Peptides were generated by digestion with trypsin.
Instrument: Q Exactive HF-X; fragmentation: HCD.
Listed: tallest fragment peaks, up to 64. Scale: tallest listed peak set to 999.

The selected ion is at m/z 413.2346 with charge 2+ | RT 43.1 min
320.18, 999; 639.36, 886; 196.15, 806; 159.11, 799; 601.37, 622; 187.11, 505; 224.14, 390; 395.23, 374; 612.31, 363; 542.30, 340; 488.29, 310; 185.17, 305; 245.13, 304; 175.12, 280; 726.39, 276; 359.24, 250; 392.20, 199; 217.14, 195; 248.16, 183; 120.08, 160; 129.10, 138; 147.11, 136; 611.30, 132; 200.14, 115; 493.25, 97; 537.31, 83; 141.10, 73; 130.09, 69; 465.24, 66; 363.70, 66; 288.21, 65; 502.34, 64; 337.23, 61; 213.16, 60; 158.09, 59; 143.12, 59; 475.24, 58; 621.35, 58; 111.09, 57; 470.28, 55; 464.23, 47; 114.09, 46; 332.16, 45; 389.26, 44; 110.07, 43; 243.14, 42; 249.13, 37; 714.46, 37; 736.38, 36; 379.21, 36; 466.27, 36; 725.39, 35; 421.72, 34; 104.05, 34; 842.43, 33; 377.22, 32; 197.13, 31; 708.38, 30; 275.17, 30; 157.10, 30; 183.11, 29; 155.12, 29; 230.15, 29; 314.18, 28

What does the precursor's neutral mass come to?
824.455 Da, found by subtracting 1.00728 from the m/z and multiplying the difference by 2.

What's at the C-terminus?
Lysine, symbol K.

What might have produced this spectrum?
VSPFFTK
Confidence in the match: very strong
Alternative assignments: none close

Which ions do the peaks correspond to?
{"y1": 147.11, "y2": 248.16, "y3": 395.23, "y4": 542.30, "y5": 639.36, "y5^2": 320.18, "y6": 726.39, "y6^2": 363.70, "b2": 187.11, "y1-H2O": 129.10, "y1-NH3": 130.09, "y2-H2O": 230.15, "y3-H2O": 377.22, "y5-H2O": 621.35, "y6-H2O": 708.38, "a2": 159.11, "internal PF-CO": 217.14, "internal PF": 245.13, "internal FT": 249.13, "internal SPF": 332.16, "internal PFF": 392.20, "internal PFFT": 493.25, "imm(F)": 120.08}

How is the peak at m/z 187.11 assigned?
Ion b2 is the peak at m/z 187.11: the first 2 residues (VS), charge 1+.